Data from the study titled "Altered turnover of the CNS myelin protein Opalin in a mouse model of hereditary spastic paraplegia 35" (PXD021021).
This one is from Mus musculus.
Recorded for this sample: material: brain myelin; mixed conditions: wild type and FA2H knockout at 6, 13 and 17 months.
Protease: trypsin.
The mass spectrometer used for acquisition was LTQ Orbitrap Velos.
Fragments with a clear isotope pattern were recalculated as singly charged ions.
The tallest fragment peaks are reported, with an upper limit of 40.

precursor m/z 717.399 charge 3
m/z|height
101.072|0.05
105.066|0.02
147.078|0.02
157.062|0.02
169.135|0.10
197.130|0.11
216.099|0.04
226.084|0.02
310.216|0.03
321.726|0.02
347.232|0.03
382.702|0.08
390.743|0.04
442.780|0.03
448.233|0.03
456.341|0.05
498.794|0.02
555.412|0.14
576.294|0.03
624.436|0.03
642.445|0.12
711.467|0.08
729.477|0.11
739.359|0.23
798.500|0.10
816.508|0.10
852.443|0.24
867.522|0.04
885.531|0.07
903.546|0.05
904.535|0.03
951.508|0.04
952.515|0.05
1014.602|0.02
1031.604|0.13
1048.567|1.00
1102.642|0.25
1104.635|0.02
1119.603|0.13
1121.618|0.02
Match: (tmt)-LIVSSSSQAPVIYQWSR (near certain)
PTMs: a TMT 6/10/11-plex tag on the N-terminus
Elemental formula: C95[13C]4H157N24[15N]O28
Calculated mass: 2149.1734 Da
Matched intensity: 87%
Backbone bonds with an ion: 13 of 16
Precursor neutral mass: 2149.175 Da
Matched peaks:
Q immonium 101.072
int PV-CO 169.135
int PV 197.130
int SQ 216.099
int PVI 310.216
y3 448.233
b2 456.341
b3 555.412
y4 576.294
b4-H2O 624.436
b4 642.445
b5-H2O 711.467
b5 729.477
y5 739.359
b6-H2O 798.500
b6 816.508
y6 852.443
b7-H2O 885.531
b7 903.546
y7 951.508
b8 1031.604
y8 1048.567
b9 1102.642
y9 1119.603